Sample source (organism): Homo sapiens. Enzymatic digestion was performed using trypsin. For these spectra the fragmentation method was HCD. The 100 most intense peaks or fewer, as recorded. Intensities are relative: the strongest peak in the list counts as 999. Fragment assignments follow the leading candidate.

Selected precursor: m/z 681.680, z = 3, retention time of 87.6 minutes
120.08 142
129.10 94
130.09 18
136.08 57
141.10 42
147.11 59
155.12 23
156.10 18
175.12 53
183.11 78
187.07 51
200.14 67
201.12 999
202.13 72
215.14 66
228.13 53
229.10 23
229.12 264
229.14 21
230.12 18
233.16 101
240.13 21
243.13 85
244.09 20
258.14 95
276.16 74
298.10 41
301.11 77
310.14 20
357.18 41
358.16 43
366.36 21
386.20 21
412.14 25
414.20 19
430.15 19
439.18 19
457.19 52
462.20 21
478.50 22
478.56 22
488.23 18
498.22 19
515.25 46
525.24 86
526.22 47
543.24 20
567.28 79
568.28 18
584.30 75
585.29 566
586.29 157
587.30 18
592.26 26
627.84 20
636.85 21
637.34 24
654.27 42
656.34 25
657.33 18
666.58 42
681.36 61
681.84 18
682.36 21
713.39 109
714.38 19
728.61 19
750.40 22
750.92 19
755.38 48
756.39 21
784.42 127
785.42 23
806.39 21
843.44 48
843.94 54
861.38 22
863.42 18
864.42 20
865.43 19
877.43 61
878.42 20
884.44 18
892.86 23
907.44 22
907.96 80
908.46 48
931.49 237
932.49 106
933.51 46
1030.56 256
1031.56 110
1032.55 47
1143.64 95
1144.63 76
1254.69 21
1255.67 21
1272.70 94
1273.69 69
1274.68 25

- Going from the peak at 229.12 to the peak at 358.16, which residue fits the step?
  The gap equals 129.04 and corresponds to glutamate (E), which has a residue mass of 129.04.

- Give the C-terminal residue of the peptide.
  K (lysine).

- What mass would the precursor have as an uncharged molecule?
  Evaluating 3 × (m/z − 1.00728) gives 2042.018 Da.

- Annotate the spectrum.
  201.12	a2+
585.29	y5+
229.12	b2+
1030.56	y9+
931.49	y8+
586.29	y5+ M+1
120.08	imm(F)
784.42	y7+
1031.56	y9+ M+1
713.39	y6+
932.49	y8+ M+1
258.14	y2-H2O+
1143.64	y10+
129.10	y1-H2O+
1272.70	y11+
243.13	int. LE
907.96	y16++
567.28	y5-H2O+
301.11	int. GEN
276.16	y2+
202.13	a2+ M+1
1273.69	y11+ M+1
200.14	int. AK
215.14	int. LE-CO
147.11	y1+
843.94	y15++ M+1
228.13	int. NI
187.07	int. EG
843.44	y15++
908.46	y16++ M+1
526.22	b5-H2O+
358.16	b3+
357.18	int. ENI
785.42	y7+ M+1
750.40	y13++
1254.69	y11-H2O+
636.85	y11++
229.14	int. NI M+1
1255.67	y11-NH3+
310.14	int. PPD
627.84	y11-H2O++
244.09	int. EN
439.18	int. PPDQ[Deamidated]
430.15	int. EGEN
414.20	int. GENI
230.12	b2+ M+1
568.28	y5-H2O+ M+1
130.09	y1-NH3+
488.23	y4+
884.44	b16++

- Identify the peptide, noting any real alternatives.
  DLEGENIEIVFAKPPDQ[Deamidated]K
How sure: secure

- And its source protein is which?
  Heterogeneous nuclear ribonucleoprotein Q (SYNCRIP, O60506), residues 395 to 412.